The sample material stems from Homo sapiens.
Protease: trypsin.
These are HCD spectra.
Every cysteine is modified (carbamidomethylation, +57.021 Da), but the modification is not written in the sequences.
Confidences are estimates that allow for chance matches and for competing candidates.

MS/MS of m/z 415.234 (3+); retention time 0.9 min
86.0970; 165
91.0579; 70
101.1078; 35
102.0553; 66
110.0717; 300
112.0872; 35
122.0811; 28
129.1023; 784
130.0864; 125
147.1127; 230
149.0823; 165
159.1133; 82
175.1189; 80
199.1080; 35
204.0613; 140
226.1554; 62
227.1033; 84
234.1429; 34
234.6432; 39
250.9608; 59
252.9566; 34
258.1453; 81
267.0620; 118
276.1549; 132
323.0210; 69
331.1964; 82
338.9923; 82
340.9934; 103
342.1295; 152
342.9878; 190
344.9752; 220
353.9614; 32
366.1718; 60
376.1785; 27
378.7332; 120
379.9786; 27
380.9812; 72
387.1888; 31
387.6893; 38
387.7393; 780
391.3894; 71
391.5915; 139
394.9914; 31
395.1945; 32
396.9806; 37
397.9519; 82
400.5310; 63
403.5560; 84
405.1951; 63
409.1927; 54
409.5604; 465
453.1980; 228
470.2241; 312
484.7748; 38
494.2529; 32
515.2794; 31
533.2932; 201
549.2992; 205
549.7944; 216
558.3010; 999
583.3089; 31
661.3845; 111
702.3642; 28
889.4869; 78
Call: KPEDIKKEEK
Probability: 0.99
Modified residues: none
Formula: C54H94N14O19
Calculated monoisotopic mass: 1242.6820 Da
Cleavages seen: 8 of 9
Protein match: Scaffold attachment factor B2 (SAFB2, Q14151)
Residues: 536-545
Protein's organism: Homo sapiens
Neutral mass: 1242.680 Da
Annotated peaks: 86.0970 is imm(L/I), 101.1078 is a1+, 102.0553 is imm(E), 129.1023 is y1-H2O+, 130.0864 is y1-NH3+, 147.1127 is y1+, 226.1554 is b2+, 227.1033 is b4-NH3++, 258.1453 is y2-H2O+, 276.1549 is y2+, 331.1964 is y5++, 342.1295 is internal PED, 378.7332 is y6-H2O++, 387.1888 is y3-H2O+, 387.7393 is y6++, 405.1951 is y3+, 409.5604 is prec-NH3+++, 453.1980 is b4-NH3+, 470.2241 is b4+, 484.7748 is b8++, 515.2794 is y4-H2O+, 533.2932 is y4+, 549.2992 is b9++, 558.3010 is y9++, 583.3089 is b5+, 661.3845 is y5+